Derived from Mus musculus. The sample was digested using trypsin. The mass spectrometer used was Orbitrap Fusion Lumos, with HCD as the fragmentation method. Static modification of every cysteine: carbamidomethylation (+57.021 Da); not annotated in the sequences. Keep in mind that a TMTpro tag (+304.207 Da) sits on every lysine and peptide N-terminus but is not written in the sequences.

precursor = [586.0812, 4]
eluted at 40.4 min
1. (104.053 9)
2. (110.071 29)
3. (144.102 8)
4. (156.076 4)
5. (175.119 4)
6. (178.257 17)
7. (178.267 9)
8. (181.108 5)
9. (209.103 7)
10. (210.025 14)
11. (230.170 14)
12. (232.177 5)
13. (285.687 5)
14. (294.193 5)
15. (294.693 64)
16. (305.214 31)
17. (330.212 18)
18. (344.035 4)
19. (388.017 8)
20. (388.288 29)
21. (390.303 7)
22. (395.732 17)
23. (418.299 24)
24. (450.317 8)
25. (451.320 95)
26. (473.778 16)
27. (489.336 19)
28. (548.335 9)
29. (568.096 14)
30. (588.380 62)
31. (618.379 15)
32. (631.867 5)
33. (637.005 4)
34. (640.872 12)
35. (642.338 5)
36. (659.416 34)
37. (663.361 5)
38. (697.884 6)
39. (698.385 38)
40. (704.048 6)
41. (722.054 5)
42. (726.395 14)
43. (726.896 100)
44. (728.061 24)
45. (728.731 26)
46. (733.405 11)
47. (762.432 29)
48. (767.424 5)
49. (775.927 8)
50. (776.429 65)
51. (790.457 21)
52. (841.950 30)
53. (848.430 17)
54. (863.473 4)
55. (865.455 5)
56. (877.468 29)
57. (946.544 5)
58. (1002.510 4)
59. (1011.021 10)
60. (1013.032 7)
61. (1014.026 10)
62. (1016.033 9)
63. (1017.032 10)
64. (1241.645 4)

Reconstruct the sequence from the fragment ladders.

For the precursor at m/z 586.0812 in charge state 4+, the neutral mass is 2340.296 Da.

y series, read from the C-terminus, starting from water plus a proton (19.018):
y1 451.320: +432.302 = K(+304.21)
y2 588.380: +137.060 = H
y3 659.416: +71.036 = A
y4 790.457: +131.041 = M
y(n) 946.544: +156.087 = maybe R, or G + V; order not shown
What is left from the last y ion to MH+: 1394.76 = an unassigned stretch

Reading from the N-terminal end, the b series starts at a proton (1.007):
b1 418.299: +417.292 = L/I with the terminal +304.21
b2 489.336: +71.037 = A
b3 618.379: +129.043 = E
b4 733.405: +115.026 = D
b5 848.430: +115.025 = D

Joining the ladders at b 848.430 and y 946.544: 547.34 = maybe D + K(+304.21); order not shown

The steps fix LAEDD[547.34][156.087]MAHK, where a mass stands for residues that they leave open. Leu and Ile weigh the same, so both are written L.

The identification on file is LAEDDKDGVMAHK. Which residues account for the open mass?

- K[TMTpro]D: calculated 547.329, observed 547.34
- GV: calculated 156.090, observed 156.087
The whole peptide comes to 2340.293 Da, against 2340.296 measured.

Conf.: 99%
Labelled peaks: Imm-M (104.053); Imm-H (110.071); int AH-CO (181.108); int AH (209.103); y2 2+ (294.693); tag ion (305.214); y3 2+ (330.212); a1 (390.303); y4 2+ (395.732); b1 (418.299); y1 (451.320); y6 2+ (473.778); b2 (489.336); int DK (548.335); y2 (588.380); b3 (618.379); b6-H2O 2+ (631.867); b6 2+ (640.872); y3 (659.416); int DDK (663.361); b7 2+ (698.385); b8 2+ (726.896); b4 (733.405); b9-H2O 2+ (767.424); b9 2+ (776.429); y4 (790.457); b10 2+ (841.950); b5 (848.430); b11 2+ (877.468); y6 (946.544)